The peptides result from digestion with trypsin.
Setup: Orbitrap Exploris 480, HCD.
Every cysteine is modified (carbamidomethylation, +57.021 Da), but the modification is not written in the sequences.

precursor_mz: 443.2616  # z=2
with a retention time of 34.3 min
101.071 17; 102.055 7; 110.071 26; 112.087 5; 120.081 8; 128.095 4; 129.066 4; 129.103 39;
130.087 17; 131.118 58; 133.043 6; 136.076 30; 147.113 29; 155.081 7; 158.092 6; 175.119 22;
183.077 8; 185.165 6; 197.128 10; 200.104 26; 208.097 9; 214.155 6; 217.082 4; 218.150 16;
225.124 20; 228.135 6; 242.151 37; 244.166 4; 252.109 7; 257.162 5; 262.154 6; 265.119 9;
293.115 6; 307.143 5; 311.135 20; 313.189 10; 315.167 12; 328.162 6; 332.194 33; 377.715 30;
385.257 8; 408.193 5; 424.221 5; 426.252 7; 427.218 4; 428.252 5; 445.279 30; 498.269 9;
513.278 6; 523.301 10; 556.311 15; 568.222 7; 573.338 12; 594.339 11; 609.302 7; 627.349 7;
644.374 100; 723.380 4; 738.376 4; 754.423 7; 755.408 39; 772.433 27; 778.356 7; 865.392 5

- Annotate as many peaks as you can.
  [(644.374, "y6"), (129.103, "y1-H2O"), (755.408, "y7-NH3"), (242.151, "b2"), (332.194, "y3"), (445.279, "y4"), (147.113, "y1"), (772.433, "y7"), (200.104, "int. QA"), (225.124, "b2-NH3"), (101.071, "immonium Q"), (130.087, "y1-NH3"), (218.150, "y2"), (556.311, "y5-NH3"), (573.338, "y5"), (315.167, "y3-NH3"), (313.189, "b3"), (627.349, "y6-NH3"), (228.135, "int. LN"), (214.155, "a2"), (328.162, "int. QAQ"), (428.252, "y4-NH3"), (424.221, "b4-NH3")]

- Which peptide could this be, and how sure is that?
  1. IQAQLNAK (prob. 0.99)

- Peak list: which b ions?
  b2 and b3.

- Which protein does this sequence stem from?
  MICOS complex subunit MIC19 (101739222, A0A8R2AIC7), residues 28 to 35.